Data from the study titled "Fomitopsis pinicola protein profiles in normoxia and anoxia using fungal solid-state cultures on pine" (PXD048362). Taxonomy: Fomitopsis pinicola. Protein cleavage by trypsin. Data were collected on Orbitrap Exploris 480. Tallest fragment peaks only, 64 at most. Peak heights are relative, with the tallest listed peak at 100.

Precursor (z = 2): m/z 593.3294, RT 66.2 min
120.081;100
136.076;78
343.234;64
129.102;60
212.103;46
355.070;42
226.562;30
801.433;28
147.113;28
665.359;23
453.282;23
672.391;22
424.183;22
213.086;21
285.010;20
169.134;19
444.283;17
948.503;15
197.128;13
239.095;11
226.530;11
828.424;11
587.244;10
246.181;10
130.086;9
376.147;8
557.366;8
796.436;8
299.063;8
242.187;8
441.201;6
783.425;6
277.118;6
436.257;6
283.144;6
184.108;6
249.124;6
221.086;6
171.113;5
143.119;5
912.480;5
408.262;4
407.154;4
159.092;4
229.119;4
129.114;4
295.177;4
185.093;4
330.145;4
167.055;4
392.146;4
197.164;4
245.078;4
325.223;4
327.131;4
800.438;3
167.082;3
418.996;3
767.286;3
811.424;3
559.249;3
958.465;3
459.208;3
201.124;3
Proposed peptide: VPAEIGPDFLK (confidence 45%) / M(+15.99)HRKTIANAK (confidence 10%) / anything else (confidence 45%)
Identified fragments for the first candidate: 147.113 -> y1, 197.128 -> b2, 129.102 -> y1-H2O, 130.086 -> y1-NH3, 169.134 -> a2, 120.081 -> imm(F)
Further peaks fit a co-eluting peptide: KIPNPDYFEDLTPVK, 3+, precursor 592.65. Ions: 242.187 -> b2, 246.181 -> y2, 343.234 -> y3, 444.283 -> y4, 453.282 -> b4, 557.366 -> y5, 665.359 -> b6, 672.391 -> y6, 801.433 -> y7, 828.424 -> b7, 948.503 -> y8